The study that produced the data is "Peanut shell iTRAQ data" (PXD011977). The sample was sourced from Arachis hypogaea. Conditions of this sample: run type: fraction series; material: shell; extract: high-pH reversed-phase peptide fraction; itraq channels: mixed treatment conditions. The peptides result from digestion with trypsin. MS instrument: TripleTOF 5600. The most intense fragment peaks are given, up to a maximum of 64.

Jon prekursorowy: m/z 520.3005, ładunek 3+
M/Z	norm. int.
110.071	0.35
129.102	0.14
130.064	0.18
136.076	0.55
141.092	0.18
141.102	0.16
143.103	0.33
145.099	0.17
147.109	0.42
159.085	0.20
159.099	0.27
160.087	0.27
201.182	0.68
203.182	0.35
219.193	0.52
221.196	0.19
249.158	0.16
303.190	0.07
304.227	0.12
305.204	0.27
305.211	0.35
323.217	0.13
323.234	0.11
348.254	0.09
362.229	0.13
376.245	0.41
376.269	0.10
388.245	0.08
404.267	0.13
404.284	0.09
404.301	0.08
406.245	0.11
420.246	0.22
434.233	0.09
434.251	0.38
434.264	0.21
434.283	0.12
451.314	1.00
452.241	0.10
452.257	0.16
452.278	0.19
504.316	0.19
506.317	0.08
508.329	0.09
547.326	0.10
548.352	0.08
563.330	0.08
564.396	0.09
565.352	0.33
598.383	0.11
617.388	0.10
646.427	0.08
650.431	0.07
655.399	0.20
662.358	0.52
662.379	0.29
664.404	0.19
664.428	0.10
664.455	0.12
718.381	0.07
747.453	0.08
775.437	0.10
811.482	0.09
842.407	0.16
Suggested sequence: (+304.21)-EIDIEGFK(+304.21) 99%
Formula: C57[13C]14H115N15[15N]2O21
Bond coverage: 7 of 7
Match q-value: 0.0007
Measured neutral mass: 1557.880 Da
Order taken from the database: none
Fragment assignments:
- 305.211: intact tag
- 434.251: b1
- 434.283: y1-17
- 451.314: y1
- 547.326: b2
- 563.330: y7^2+
- 598.383: y2
- 655.399: y3
- 662.358: b3
- 775.437: b4